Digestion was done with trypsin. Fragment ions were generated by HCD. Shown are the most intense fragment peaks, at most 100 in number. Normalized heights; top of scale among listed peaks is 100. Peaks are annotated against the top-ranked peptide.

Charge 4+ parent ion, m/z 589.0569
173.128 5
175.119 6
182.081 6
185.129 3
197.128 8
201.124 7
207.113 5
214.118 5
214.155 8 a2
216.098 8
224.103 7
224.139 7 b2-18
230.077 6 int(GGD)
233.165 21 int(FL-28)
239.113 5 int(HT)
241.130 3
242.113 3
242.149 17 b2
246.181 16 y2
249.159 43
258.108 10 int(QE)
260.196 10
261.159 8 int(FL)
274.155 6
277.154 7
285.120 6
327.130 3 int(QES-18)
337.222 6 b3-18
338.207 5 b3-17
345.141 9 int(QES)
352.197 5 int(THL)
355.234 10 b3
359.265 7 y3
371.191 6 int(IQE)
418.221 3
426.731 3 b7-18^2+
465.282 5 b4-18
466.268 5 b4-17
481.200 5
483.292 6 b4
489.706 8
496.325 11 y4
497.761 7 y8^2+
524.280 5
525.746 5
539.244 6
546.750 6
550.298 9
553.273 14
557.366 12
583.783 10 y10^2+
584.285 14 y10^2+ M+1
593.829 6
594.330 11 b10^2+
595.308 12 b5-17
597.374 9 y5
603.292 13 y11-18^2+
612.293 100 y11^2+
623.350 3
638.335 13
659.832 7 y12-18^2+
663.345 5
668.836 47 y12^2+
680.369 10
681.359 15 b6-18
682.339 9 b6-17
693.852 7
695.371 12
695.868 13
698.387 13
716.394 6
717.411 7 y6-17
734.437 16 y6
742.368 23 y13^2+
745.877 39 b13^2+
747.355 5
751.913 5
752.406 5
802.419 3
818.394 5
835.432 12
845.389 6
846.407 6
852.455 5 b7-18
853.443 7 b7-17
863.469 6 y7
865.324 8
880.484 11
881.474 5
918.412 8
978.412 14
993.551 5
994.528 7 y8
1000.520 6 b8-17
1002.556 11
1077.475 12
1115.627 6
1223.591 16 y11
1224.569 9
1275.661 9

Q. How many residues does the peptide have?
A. Peptide length = 20 residues.

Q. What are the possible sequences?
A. QLIQESK(carb)FLGGDMEHTHLVK, 0.99

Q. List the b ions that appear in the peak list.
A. b2, b3, b4, b10 and b13.

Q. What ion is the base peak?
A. Peak at m/z 612.293, assigned y11^2+: the last 11 residues (GGDMEHTHLVK), charge 2+.

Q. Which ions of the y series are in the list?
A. y2, y3, y4, y5, y6, y7, y8, y10, y11, y12 and y13.